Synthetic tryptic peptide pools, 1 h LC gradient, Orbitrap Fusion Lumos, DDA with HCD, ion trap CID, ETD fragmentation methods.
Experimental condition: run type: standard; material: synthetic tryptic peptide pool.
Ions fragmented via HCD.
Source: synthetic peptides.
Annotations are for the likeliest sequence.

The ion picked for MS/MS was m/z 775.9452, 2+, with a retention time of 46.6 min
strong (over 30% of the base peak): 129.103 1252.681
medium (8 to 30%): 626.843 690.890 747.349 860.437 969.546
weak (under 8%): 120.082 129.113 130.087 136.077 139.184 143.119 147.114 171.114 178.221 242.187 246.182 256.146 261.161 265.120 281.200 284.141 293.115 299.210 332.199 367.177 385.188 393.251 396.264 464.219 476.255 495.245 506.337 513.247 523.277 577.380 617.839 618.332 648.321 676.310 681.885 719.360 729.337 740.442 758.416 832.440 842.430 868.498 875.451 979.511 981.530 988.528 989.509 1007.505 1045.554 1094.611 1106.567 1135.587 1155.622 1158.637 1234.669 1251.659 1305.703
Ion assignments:
147.114  y1 +K
246.182  y2 +V
393.251  y3 +F
506.337  y4 +I
577.380  y5 +A
740.442  y6 +Y
868.498  y7 +Q
969.546  y8 +T
1155.622  y9 +W
1252.681  y10 +P
626.843  y10^2
690.890  y11^2 +K
171.114  b2 +GL
299.210  b3 +K
396.264  b4 +P
1045.554  b9
523.277  b9^2
1158.637  b10 +I
1305.703  b11 +F
129.103  y1-H2O
130.087  y1-NH3
1234.669  y10-H2O
617.839  y10-H2O^2
618.332  y10-NH3^2
681.885  y11-H2O^2
281.200  b3-H2O
143.119  a2
242.187  int(LK)
256.146  int(PW-CO)
261.161  int(IF)
284.141  int(PW)
332.199  int(AIF)
367.177  int(PWT-H2O)
385.188  int(PWT)
464.219  int(TQYA)
476.255  int(QYAI)
513.247  int(PWTQ)
676.310  int(PWTQY)
747.349  int(PWTQYA)
120.082  immonium F
136.077  immonium Y
Peptide call: GLKPWTQYAIFVK
Confidence: 99%
Other possibilities: -
Precursor mass error: +6.5 ppm
Bonds covered: 11 of 12